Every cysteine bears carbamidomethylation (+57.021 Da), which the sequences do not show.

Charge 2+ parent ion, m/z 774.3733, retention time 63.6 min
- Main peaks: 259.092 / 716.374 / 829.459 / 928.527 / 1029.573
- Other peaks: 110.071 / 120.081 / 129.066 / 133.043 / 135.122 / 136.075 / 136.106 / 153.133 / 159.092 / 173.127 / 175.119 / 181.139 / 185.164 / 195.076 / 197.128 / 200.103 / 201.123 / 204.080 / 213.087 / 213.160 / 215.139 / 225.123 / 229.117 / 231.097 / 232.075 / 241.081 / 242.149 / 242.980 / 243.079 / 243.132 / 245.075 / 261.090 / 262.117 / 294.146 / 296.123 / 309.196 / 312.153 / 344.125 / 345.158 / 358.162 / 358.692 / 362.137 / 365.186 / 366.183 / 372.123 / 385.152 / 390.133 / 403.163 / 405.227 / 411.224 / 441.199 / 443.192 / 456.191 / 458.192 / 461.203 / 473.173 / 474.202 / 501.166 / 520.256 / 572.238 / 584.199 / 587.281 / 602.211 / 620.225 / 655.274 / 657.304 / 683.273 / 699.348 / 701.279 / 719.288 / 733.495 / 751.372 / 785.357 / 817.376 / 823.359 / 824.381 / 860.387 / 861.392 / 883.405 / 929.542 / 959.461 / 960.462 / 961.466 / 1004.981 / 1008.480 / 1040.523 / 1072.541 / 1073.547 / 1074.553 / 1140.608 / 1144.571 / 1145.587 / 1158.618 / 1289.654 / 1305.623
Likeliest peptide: EEMETVIPVDVMR
ID confidence: 0.99
Other possibilities: none in contention
Theoretical neutral mass: 1546.7371 Da
Error: -3.3 ppm
Share of listed intensity explained: 61%
Cleavages seen: 9 of 12
Protein: Parkinson disease protein 7 (PARK7, Q99497)
Protein's organism: Homo sapiens
Order not shown by the fragments: P8-V9, V11-M12
Assignments: 175.119: y1, 405.227: y3, 520.256: y4, 716.374: y6, 358.692: y6++, 829.459: y7, 928.527: y8, 1029.573: y9, 1158.618: y10, 1289.654: y11, 259.092: b2, 390.133: b3, 620.225: b5, 719.288: b6, 699.348: y6-NH3, 1140.608: y10-H2O, 241.081: b2-H2O, 372.123: b3-H2O, 501.166: b4-H2O, 602.211: b5-H2O, 701.279: b6-H2O, 231.097: a2, 362.137: a3, 173.127: internal TV-CO, 185.164: internal VI-CO, 197.128: internal PV, 201.123: internal TV, 213.160: internal VI, 243.079: internal EM-H2O, 261.090: internal EM, 312.153: internal PVD, 411.224: internal PVDV, 461.203: internal METV

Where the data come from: Organism(s): Homo sapiens. Conditions of this sample: strain: HCA2-hTert; material: primary fibroblasts; genotype: ATG7 knockout; treatment: heavy SILAC labeling (13C6 Arg, 13C6 Lys); time: 6 days of labeling; medium: SILAC MEM with 15% dialyzed FBS; setting: confluent quiescent culture. Ion dissociation was performed by HCD.